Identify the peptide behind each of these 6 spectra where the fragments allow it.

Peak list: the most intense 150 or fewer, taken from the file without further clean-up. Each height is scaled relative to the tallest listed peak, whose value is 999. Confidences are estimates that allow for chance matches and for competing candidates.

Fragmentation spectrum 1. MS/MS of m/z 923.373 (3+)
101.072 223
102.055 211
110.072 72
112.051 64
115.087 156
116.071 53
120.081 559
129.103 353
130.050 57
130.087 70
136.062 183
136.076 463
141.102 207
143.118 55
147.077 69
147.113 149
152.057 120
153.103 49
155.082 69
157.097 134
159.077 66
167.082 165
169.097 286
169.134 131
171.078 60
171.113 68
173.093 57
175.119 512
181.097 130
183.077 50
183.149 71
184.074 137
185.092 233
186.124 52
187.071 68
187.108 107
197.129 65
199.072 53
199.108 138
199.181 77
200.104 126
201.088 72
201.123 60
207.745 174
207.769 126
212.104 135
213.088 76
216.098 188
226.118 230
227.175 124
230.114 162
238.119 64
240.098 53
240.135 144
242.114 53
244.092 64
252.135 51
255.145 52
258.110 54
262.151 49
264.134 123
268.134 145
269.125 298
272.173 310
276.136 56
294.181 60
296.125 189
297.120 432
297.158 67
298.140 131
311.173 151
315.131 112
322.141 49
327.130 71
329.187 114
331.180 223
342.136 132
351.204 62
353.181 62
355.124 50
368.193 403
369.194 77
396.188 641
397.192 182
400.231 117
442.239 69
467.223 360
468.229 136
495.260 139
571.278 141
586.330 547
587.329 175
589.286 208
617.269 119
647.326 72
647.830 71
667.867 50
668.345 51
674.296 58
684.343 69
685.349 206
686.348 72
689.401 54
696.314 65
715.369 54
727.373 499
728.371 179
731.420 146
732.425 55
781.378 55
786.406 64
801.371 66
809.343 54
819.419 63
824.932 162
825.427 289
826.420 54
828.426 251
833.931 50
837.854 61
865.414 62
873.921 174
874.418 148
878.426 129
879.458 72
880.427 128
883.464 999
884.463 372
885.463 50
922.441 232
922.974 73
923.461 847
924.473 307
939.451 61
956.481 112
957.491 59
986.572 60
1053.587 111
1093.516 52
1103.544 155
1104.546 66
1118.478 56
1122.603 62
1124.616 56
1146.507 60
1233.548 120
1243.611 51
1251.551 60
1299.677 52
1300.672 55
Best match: AQDPDTT(ph)MEGES(ph)QLFQTPTEQPR at M+2
Chance of being right: 45%
Alternative assignments: AQDPDT(ph)TMEGES(ph)QLFQTPTEQPR at M+2 - 40%; none of these - 15%
Positional isomers that this scan does not fully resolve.
Protein: U3 snoRNA associated (NCU07551, Q7S2Z8)
Protein positions: 96-118
Measured neutral mass: 2767.097 Da (M+2 peak)
Peak assignments for the first candidate:
101.072,Imm-Q
102.055,Imm-E
120.081,Imm-F
175.119,y1
183.077,b2-NH3
200.104,b2
255.145,y2-NH3
272.173,y2
297.120,b3-H2O
315.131,b3
400.231,y3
727.373,y6
728.371,y6 iso1
828.426,y7
939.451,y8-NH3
956.481,y8
957.491,y8 iso1
1103.544,y9
1104.546,y9 iso1

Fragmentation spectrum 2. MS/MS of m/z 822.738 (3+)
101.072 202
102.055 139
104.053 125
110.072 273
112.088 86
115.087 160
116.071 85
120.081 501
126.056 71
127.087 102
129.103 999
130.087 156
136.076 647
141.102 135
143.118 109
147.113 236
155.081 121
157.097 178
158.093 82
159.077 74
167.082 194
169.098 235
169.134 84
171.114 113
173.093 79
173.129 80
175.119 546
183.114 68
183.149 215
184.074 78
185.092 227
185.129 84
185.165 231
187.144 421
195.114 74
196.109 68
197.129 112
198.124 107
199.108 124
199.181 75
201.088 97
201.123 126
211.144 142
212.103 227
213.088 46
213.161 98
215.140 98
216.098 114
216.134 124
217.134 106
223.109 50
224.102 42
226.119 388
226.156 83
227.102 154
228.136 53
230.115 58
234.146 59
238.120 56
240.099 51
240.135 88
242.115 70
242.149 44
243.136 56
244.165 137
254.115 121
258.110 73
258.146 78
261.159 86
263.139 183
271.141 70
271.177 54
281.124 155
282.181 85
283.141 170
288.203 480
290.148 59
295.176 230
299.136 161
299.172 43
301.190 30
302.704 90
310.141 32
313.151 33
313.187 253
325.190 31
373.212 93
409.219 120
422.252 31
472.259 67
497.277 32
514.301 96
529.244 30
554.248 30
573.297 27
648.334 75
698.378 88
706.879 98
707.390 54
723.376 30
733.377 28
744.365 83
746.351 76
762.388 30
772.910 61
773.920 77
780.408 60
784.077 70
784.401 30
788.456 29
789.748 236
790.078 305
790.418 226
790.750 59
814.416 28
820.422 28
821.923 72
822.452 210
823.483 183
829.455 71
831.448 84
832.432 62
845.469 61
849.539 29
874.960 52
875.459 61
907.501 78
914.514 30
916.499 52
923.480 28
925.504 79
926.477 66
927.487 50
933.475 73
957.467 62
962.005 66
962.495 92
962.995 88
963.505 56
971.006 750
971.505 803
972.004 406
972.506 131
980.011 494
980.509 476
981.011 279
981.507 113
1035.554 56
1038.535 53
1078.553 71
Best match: GGPS(ph)KPNSTFPSRFPSVQPELR at M+1
Chance of being right: 35%
Alternative assignments: GGPSKPNS(ph)TFPSRFPSVQPELR at M+1 - 35%; GGPSKPNST(ph)FPSRFPSVQPELR at M+1 - 15%; none of these - 15%
Positional isomers that this scan does not fully resolve.
Protein: C2H2-type domain-containing protein (NCU04848, Q7S6I7)
Protein positions: 297-318
Measured neutral mass: 2465.192 Da (M+1 peak)
Peak assignments for the first candidate:
101.072,Imm-Q
102.055,Imm-E
112.088,Imm-R-NH3
120.081,Imm-F
158.093,y1-NH3
175.119,y1
212.103,b3
271.177,y2-NH3
281.124,b4-H3PO4
288.203,y2
299.136,int PNS
409.219,b5-H3PO4
497.277,y4-NH3
514.301,y4
648.334,b13-H3PO4^2
698.378,y12-NH3^2
706.879,y12^2
780.408,y13^2
789.748,precursor-H3PO4^3
790.078,precursor-H3PO4^3 iso1
790.418,precursor-H3PO4^3 iso2
790.750,precursor-H3PO4^3 iso3
907.501,y8-H2O
925.504,y8
971.006,y17-H2O^2
971.505,y17-H2O^2 iso1
972.004,y17-H2O^2 iso2
972.506,y17-H2O^2 iso3
980.011,y17^2
980.509,y17^2 iso1
981.011,y17^2 iso2
981.507,y17^2 iso3
1035.554,y18-NH3^2
1078.553,y19-H3PO4^2

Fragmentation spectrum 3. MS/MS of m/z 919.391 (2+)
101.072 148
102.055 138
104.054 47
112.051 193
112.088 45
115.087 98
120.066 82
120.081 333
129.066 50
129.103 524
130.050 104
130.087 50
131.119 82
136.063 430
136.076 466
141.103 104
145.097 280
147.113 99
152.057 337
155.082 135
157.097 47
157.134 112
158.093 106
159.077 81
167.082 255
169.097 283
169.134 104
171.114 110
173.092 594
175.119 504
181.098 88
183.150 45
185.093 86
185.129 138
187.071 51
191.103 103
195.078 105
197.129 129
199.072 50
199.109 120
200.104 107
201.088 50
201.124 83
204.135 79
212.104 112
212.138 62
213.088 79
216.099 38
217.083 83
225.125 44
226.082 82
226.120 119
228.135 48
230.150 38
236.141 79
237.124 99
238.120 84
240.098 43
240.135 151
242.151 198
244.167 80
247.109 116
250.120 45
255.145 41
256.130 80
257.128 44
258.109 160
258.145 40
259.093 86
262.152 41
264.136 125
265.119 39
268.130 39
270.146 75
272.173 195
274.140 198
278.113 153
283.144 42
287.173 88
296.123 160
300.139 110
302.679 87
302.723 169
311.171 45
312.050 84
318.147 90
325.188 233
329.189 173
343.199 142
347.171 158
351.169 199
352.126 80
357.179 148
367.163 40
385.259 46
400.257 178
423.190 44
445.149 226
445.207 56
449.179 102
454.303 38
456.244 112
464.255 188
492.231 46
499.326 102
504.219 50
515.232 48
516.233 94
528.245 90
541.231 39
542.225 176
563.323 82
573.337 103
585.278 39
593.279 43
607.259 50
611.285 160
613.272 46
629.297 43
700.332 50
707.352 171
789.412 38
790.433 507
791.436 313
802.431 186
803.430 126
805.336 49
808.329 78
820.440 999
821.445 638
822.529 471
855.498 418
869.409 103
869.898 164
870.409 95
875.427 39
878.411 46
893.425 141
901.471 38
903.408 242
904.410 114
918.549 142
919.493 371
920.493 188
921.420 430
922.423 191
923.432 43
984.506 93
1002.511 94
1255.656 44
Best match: KTMMDGGSLPS(ph)PTYTAT
Chance of being right: 80%
Alternative assignments: none of these - 20%
Measured neutral mass: 1836.767 Da
Peak assignments:
102.055,y1-H2O
104.054,Imm-M
120.066,y1
136.076,Imm-Y
173.092,y2-H2O
191.103,y2
212.138,b2-H2O
230.150,b2
274.140,y3-H2O
492.231,b4
607.259,b5
808.329,b8
893.425,a9
903.408,b9-H2O
904.410,b9-H2O iso1
921.420,b9
922.423,b9 iso1
923.432,b9 iso2

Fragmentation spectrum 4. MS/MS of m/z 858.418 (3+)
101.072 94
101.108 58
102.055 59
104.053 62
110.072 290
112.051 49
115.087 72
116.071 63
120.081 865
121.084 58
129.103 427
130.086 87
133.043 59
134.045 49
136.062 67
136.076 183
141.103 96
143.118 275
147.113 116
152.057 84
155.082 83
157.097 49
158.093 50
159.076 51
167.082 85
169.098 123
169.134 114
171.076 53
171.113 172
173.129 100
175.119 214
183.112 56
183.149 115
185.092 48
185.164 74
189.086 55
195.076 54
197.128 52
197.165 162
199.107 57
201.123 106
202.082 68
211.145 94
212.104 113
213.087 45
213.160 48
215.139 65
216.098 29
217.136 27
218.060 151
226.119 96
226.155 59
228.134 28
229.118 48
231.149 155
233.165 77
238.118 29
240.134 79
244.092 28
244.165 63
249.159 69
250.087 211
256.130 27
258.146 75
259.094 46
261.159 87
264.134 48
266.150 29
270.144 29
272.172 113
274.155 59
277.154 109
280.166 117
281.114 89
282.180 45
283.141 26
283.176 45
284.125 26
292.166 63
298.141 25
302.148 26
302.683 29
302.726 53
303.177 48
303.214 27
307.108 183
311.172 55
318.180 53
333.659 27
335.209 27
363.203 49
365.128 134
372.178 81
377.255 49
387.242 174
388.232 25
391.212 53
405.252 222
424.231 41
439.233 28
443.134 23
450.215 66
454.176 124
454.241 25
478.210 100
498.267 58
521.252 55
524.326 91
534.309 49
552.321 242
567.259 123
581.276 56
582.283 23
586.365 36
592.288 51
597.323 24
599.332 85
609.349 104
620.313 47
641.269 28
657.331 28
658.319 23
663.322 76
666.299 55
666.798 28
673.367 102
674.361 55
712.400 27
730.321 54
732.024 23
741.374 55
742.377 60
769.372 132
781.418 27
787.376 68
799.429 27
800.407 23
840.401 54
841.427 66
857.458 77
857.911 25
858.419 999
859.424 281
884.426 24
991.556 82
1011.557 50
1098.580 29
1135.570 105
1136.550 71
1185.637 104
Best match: GLSNDNSLFATAVSSGLVS(ph)PSGERK
Chance of being right: 85%
Alternative assignments: none of these - 15%
Elemental formula: C105H174N31O42P
Intensity explained: 28%
Bonds covered: 5 of 24
Measured neutral mass: 2572.232 Da
Peak assignments:
101.108,Imm-K
102.055,Imm-E
120.081,Imm-F
121.084,Imm-F iso1
129.103,y1-H2O
130.086,y1-NH3
143.118,a2
147.113,y1
171.113,b2
240.134,b3-H2O
258.146,b3
303.214,y2
673.367,y6
742.377,y7-H3PO4
769.372,y15-NH3^2
858.419,precursor^3
1011.557,y10-H3PO4
1098.580,y11-H3PO4
1185.637,y12-H3PO4

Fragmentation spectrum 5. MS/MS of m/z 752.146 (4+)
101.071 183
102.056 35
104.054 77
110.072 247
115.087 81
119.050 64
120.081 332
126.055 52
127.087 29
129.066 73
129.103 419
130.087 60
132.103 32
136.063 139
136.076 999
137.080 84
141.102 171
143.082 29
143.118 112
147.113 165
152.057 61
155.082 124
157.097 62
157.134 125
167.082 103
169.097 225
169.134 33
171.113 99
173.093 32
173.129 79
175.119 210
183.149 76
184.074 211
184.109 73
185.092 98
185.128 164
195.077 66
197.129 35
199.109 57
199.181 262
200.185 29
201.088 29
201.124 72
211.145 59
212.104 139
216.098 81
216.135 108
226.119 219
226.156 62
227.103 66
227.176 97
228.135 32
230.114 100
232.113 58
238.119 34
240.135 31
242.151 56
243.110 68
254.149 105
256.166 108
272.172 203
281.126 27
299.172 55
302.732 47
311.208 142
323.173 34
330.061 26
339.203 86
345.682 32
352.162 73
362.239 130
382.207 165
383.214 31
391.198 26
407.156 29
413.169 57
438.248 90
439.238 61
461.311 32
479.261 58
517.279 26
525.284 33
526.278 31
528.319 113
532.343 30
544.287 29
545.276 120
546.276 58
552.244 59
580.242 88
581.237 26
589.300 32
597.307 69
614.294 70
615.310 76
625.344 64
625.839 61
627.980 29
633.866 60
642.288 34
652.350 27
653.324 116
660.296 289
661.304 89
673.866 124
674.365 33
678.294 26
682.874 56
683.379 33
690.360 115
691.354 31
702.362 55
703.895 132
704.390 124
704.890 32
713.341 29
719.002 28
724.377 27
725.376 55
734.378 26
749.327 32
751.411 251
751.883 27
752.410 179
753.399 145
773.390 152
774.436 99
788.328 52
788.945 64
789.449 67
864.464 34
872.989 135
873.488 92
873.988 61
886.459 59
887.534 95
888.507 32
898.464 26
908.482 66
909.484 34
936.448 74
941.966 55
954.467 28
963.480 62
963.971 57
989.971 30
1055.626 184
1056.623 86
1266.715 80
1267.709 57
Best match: LLPGVQYDIYPAGIAS(ph)PNPALNQAVSKK at M+1
Chance of being right: 90%
Elemental formula: C134H215N34O42P
Intensity explained: 39%
Bonds covered: 10 of 27
Protein: MIF4G domain-containing protein (NCU07868, U9WGE0)
Protein positions: 906-933
Measured neutral mass: 3004.555 Da (M+1 peak)
Peak assignments:
101.071,Imm-Q
129.103,y1-H2O
130.087,y1-NH3
136.076,Imm-Y
137.080,Imm-Y iso1
147.113,y1
199.181,a2
200.185,a2 iso1
226.119,int PAG
227.176,b2
242.151,int AGI
254.149,int PGV
299.172,int ALN
339.203,int PAGI
362.239,y3
382.207,int PGVQ
383.214,int PGVQ iso1
391.198,int VQY
407.156,int QYD
461.311,y4
528.319,y10^2
532.343,y5
545.276,int PGVQY
546.276,int PGVQY iso1
625.344,y12-NH3^2
633.866,y12^2
660.296,int PGVQYD
661.304,int PGVQYD iso1
703.895,y14-H3PO4^2
774.436,y7
788.945,y16-H3PO4^2
789.449,y16-H3PO4^2 iso1
864.464,y17-H2O^2
872.989,y18-H3PO4^2
873.488,y18-H3PO4^2 iso1
873.988,y18-H3PO4^2 iso2
886.459,b8
887.534,y8
1055.626,y10
1056.623,y10 iso1
1266.715,y12
1267.709,y12 iso1

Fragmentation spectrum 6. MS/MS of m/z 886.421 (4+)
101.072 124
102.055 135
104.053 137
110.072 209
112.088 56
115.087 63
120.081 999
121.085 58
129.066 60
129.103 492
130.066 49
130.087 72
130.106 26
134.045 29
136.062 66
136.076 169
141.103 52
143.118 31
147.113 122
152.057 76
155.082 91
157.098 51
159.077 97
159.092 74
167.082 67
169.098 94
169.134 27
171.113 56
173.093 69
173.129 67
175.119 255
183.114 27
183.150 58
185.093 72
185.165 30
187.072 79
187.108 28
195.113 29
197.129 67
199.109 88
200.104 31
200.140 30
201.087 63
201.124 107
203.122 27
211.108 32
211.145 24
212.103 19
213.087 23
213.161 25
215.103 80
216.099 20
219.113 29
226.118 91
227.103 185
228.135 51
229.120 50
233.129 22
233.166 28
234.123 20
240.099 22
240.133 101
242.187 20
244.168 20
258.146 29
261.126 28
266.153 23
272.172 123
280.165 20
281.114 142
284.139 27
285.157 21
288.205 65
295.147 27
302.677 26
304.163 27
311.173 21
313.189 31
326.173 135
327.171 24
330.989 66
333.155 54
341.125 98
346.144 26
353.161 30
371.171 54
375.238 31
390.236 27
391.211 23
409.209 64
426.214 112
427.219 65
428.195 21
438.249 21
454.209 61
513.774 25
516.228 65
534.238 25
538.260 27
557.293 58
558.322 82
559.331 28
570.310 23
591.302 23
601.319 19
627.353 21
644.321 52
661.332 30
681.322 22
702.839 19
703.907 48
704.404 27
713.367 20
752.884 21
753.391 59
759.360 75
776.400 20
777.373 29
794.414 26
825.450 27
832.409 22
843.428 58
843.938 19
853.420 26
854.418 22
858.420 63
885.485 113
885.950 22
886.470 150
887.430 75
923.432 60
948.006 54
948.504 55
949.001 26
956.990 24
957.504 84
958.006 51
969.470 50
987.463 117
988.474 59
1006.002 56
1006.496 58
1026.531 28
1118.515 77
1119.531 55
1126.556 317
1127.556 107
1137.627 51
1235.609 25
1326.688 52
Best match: IKGTDEDVEMVDAQPEVTFTTPSKPTS(ph)PAKDK at M+1
Chance of being right: 80%
Alternative assignments: IKGTDEDVEMVDAQPEVTFTTPSKPT(ph)SPAKDK at M+1 - 10%; none of these - 10%
Positional isomers that this scan does not fully resolve.
Protein: Cyclic nucleotide-binding domain-containing protein (NCU08642, V5IRJ7)
Protein positions: 392-423
Measured neutral mass: 3541.655 Da (M+1 peak)
Peak assignments for the first candidate:
101.072,Imm-Q
102.055,Imm-E
104.053,Imm-M
120.081,Imm-F
121.085,Imm-F iso1
129.103,y1-H2O
130.087,y1-NH3
130.106,y1-H2O iso1
141.103,b3-H2O^2
147.113,y1
187.108,y3-NH3^2
242.187,b2
258.146,b5^2
313.189,int PSK
326.173,int PEV
346.144,int MVD
371.171,b7-H2O^2
390.236,y3
427.219,int PEVT
558.322,y5
627.353,y6-H3PO4
644.321,b6
759.360,b7
794.414,y15-H3PO4^2
825.450,y8-H3PO4
843.428,y15^2
858.420,b8
923.432,y8
956.990,y18-H3PO4^2
969.470,b9-H2O
987.463,b9
988.474,b9 iso1
1006.002,y18^2
1006.496,y18^2 iso1
1118.515,b10
1137.627,y11-H3PO4
1235.609,y11

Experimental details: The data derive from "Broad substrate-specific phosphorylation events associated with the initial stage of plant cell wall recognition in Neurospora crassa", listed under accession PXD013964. Species of origin: Neurospora crassa. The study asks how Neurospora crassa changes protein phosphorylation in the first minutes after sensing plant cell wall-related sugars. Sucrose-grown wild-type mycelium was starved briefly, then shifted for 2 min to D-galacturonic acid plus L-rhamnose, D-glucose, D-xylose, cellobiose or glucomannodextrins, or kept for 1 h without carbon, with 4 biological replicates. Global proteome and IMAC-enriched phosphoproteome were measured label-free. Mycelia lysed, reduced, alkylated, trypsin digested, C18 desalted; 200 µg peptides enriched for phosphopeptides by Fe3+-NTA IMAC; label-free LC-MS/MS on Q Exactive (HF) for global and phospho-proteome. Protease: trypsin.